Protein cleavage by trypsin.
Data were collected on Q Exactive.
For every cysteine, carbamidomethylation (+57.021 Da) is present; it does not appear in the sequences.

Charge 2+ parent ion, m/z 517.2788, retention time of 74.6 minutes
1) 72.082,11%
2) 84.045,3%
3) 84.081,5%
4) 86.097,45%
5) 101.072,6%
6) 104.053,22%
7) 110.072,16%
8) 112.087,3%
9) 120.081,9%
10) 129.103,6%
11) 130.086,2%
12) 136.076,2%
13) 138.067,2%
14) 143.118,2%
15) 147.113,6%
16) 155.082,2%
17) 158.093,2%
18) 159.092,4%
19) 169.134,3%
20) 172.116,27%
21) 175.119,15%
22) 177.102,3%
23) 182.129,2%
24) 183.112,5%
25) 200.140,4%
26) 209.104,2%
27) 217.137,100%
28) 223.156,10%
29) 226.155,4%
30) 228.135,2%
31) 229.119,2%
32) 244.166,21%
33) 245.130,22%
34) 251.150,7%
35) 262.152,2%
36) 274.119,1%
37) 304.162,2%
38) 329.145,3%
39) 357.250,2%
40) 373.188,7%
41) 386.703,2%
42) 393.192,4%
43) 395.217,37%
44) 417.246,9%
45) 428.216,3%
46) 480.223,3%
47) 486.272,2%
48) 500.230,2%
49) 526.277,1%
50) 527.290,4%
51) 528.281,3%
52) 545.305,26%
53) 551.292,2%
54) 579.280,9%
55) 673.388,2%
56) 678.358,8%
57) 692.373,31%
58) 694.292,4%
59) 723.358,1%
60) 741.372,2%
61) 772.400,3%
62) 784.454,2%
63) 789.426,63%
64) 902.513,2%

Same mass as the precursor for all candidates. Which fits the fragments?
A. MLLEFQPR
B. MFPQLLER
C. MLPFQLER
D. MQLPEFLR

Choice C (MLPFQLER). The b and y ions that match come to 5 for A, 4 for B, 9 for C and 3 for D.

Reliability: confident, 99%
Annotation:
217.137 a2
789.426 y6
86.097 imm. L/I
395.217 y6 2+
692.373 y5
545.305 y4
104.053 imm. M
245.130 b2
175.119 y1
417.246 y3
120.081 imm. F
373.188 int. PFQ
101.072 imm. Q
527.290 y4-H2O
528.281 y4-NH3
84.045 imm. E-H2O
772.400 y6-NH3
112.087 imm. R-NH3
158.093 y1-NH3
486.272 int. LPFQ
386.703 y6-NH3 2+
304.162 y2
902.513 y7